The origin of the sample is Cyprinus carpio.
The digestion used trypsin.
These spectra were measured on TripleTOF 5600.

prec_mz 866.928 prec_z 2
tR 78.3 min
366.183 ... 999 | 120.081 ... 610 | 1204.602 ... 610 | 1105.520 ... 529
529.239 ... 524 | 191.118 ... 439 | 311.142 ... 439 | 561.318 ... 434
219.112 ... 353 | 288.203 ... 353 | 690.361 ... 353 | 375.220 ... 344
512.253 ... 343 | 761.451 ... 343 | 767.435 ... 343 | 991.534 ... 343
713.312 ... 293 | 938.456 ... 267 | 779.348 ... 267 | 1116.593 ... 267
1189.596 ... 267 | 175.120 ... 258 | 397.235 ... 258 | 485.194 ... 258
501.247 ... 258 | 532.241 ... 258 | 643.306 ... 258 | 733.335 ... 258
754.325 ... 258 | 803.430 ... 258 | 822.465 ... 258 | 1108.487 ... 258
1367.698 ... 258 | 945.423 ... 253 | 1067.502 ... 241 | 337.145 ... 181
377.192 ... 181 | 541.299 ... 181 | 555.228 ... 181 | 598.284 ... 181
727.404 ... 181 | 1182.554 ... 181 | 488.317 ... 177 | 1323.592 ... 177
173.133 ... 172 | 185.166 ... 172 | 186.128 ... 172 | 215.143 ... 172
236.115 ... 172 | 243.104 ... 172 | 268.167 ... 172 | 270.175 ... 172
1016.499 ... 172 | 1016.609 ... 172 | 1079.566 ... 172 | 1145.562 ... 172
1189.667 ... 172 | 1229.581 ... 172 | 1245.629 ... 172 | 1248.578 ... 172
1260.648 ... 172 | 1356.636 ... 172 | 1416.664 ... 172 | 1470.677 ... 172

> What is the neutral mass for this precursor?
The neutral mass is 1731.841 Da, from (m/z − 1.00728) × 2.

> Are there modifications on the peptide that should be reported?
Modifications to report: none.

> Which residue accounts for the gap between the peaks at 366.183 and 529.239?
The spacing of 163.056 matches tyrosine (Y), whose residue mass is 163.063.

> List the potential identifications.
AFFYVNDDSLSVDIK
Probability: 0.99
Close rivals: none found

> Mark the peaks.
y_3+ = 375.220 | y_5+ = 561.318 | y_7+ = 761.451 | y_10+ = 1105.520 | y_11+ = 1204.602 | b_2+ = 219.112 | b_3+ = 366.183 | b_4+ = 529.239 | a_2+ = 191.118 | a_4+ = 501.247 | immonium F = 120.081

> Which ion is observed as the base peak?
m/z 366.183 = b_3+; the first 3 residues (AFF), charge 1+.

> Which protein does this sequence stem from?
Uncharacterized protein (A0A8C1WKK2), residues 239 to 253 (shared; other genes: 13).

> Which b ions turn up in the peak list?
b2, b3 and b4.

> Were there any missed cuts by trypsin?
Missed sites: 0.